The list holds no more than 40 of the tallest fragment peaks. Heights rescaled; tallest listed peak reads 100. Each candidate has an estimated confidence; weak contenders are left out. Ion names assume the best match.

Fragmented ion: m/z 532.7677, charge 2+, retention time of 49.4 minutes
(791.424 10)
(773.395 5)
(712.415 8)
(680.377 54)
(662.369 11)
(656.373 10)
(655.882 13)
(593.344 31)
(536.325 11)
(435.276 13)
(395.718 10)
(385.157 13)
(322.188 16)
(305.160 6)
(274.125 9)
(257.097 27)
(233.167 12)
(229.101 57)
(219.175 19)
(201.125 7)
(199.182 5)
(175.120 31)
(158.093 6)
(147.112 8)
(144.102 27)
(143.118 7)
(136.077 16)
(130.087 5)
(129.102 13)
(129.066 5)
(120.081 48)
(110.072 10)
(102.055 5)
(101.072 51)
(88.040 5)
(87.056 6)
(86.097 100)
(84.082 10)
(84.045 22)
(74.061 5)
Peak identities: 175.120 -> y1+, 322.188 -> y2+, 435.276 -> y3+, 536.325 -> y4+, 593.344 -> y5+, 680.377 -> y6+, 257.097 -> b2+, 385.157 -> b3+, 158.093 -> y1-NH3+, 305.160 -> y2-NH3+, 662.369 -> y6-H2O+, 395.718 -> y7-H2O++, 229.101 -> a2+, 74.061 -> immonium T, 84.045 -> immonium Q-NH3, 86.097 -> immonium L/I, 101.072 -> immonium Q, 120.081 -> immonium F
ID: C(+39.99)LQSGTLFR [moderate, 75%]
Neutral mass: 1063.521 Da

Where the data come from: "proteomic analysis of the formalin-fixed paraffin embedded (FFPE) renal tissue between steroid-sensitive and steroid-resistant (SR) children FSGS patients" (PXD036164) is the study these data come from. Sample organism: Homo sapiens. Conditions of this sample: material: kidney biopsy, formalin-fixed paraffin-embedded; clinical group: focal segmental glomerulosclerosis (children). Proteins were subjected to digestion with trypsin. Fragmentation was carried out by HCD, with Q Exactive HF as the instrument.